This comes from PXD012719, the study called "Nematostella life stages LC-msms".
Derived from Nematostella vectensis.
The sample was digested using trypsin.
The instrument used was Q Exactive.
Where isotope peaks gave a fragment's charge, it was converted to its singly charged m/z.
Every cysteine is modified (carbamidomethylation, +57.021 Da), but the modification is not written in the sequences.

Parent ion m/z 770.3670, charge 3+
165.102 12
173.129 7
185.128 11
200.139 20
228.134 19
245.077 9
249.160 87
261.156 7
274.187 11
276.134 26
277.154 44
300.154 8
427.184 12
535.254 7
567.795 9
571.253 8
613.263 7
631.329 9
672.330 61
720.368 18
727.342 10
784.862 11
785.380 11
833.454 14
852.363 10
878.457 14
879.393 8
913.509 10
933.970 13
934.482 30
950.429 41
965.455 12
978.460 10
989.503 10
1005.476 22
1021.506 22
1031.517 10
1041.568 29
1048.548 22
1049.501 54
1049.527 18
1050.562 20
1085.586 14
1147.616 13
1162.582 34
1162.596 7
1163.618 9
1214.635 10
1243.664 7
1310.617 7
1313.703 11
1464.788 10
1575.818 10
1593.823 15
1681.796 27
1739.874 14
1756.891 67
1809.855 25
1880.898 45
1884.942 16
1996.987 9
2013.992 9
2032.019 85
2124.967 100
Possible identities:
1. ALDEAQIRPQDIDCICYTK [90%]
Modified residues: only the fixed ones | Molecular formula: C97H157N27O34S2 | Precursor mass error: -1.6 ppm | Share of listed intensity explained: 19% | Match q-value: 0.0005 | Protein match: Probable tRNA N6-adenosine threonylcarbamoyltransferase (osgep, A7SXZ6) | Protein positions: 60-78 | Taxon: Nematostella vectensis | Observed mass: 2308.079 Da | Order not shown by the fragments: A1-L2, R8-I15, C16-K19
Explained peaks: 2124.967 (y17+); 1880.898 (y15+); 1681.796 (y13+); 1809.855 (y14+); 1005.476 (y16++); 784.862 (y12++); 185.128 (b2+); 571.253 (y4+); 300.154 (b3+)